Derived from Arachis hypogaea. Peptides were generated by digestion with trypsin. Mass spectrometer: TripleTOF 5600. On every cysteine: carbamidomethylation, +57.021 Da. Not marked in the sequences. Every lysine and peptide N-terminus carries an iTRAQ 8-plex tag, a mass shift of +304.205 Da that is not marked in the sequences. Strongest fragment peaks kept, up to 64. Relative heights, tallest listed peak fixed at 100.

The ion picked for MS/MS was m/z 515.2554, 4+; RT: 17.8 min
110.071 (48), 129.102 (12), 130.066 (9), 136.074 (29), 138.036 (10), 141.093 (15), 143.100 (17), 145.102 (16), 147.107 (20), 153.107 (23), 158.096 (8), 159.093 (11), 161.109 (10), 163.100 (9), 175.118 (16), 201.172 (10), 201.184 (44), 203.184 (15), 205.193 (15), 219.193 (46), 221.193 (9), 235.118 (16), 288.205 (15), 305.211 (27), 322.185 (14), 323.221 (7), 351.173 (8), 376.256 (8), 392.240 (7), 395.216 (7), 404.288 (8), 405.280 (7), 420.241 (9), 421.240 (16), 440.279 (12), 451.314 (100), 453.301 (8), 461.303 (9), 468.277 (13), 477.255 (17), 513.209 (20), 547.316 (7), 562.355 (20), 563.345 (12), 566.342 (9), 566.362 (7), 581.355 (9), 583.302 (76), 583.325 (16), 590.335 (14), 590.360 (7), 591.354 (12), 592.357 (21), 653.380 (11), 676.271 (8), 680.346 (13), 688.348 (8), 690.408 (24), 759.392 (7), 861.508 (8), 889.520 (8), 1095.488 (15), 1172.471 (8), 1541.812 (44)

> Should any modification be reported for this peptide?
Modifications to report: none.

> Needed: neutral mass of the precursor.
2056.992 Da; that is (m/z − 1.00728) times 4.

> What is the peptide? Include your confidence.
1. YDPHYDYFSDK (confidence 0.99)

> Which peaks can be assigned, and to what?
451.314 [y1] | 566.342 [y2] | 653.380 [y3] | 468.277 [b1] | 583.302 [b2] | 680.346 [b3] | 1095.488 [b6] | 440.279 [a1] | 513.209 [internal DPHY] | 676.271 [internal PHYDY] | 110.071 [imm(H)] | 136.074 [imm(Y)] | 305.211 [cleaved tag]

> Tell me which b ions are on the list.
b1, b2, b3 and b6.

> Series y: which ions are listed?
y1, y2 and y3.

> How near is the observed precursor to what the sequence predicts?
The expected m/z is 515.2571, making the error -3.2 ppm.